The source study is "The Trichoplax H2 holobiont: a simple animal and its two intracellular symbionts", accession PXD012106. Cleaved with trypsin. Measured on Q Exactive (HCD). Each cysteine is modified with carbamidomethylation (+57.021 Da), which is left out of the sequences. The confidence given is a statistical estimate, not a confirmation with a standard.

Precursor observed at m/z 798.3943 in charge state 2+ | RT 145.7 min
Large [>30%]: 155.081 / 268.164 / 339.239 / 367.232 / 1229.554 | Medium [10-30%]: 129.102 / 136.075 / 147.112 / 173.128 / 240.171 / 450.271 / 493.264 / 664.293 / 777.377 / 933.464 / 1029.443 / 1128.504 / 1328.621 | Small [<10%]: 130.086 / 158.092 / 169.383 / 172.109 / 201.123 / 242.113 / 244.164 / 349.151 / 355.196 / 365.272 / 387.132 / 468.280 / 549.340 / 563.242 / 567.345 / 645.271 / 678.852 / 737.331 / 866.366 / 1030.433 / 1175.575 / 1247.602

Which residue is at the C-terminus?
Lysine [K].

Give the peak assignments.
b3 268.164 | b2 155.081 | y11 1229.554 | a4 339.239 | b4 367.232 | y1-H2O 129.102 | y9 1029.443 | b5-H2O 450.271 | y12 1328.621 | y1 147.112 | imm(Y) 136.075 | a3 240.171 | y5 493.264 | int. VT-CO 173.128 | y10 1128.504 | b5 468.280 | y8 866.366 | y1-NH3 130.086 | int. VT 201.123 | y7 737.331 | b6-H2O 549.340 | b6 567.345

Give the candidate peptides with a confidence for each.
PGIVTVYEEDGTTSK, probability 0.99

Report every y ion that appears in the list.
y1, y5, y7, y8, y9, y10, y11 and y12.

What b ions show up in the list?
b2, b3, b4, b5 and b6.

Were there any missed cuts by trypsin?
Zero.

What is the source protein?
ATP synthase F(1) complex subunit delta, mitochondrial (TRIADDRAFT_64074, B3S2H9, Trichoplax adhaerens), residues 78 to 92.